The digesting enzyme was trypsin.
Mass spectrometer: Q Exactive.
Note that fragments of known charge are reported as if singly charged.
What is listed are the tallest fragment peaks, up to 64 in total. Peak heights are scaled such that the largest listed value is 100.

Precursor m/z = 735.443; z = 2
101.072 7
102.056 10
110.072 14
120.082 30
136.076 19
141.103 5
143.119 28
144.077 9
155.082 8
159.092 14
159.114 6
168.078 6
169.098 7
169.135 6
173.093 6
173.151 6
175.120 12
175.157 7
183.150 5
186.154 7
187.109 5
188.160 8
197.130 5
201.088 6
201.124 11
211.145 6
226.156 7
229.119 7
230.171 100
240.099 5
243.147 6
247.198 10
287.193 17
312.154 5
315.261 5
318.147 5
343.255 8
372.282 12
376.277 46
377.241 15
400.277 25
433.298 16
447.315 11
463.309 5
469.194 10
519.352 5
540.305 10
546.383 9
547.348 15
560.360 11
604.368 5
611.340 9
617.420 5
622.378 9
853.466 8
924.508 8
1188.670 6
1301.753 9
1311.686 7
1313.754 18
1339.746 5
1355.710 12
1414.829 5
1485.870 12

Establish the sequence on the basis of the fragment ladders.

Precursor m/z = 735.443, charge = 2+, neutral mass = 1468.871 Da.

y ladder, starting at 19.018 for water plus a proton, read from the C-terminus:
y1 376.277: +357.259 = K(+229.16)
y2 433.298: +57.021 = G
y3 546.383: +113.085 = L/I
y4 617.420: +71.037 = A
Step from the final y ion to the whole peptide (MH+): 852.46 = an unresolved gap

b series, read from the N-terminus, beginning at a proton (1.007):
b1 377.241: +376.234 = F with the terminal +229.16
b2 540.305: +163.064 = Y
b3 611.340: +71.035 = A
b5 853.466: +242.126 = a gap, perhaps E + L/I
b6 924.508: +71.042 = A
Going from the last b ion to the whole peptide (MH+ minus water): 527.36 = an unresolved gap

Putting the steps together: [TMT6plex]-FYA[gap 242.126]ALGK[TMT6plex]. This is not a full sequence. Mass does not tell L from I, so L stands for either.

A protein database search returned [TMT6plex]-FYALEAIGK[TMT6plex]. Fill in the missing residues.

The gap of 242.126 is LE, calculated 242.127.
Calculated mass 1468.870 Da; observed 1468.871 Da.

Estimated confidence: 0.99
What each peak is:
| m/z | ion |
|---|---|
| 102.056 | imm E |
| 120.082 | imm F |
| 136.076 | imm Y |
| 230.171 | intact tag |
| 376.277 | y1 |
| 377.241 | b1 |
| 433.298 | y2 |
| 540.305 | b2 |
| 546.383 | y3 |
| 611.340 | b3 |
| 617.420 | y4 |
| 853.466 | b5 |
| 924.508 | b6 |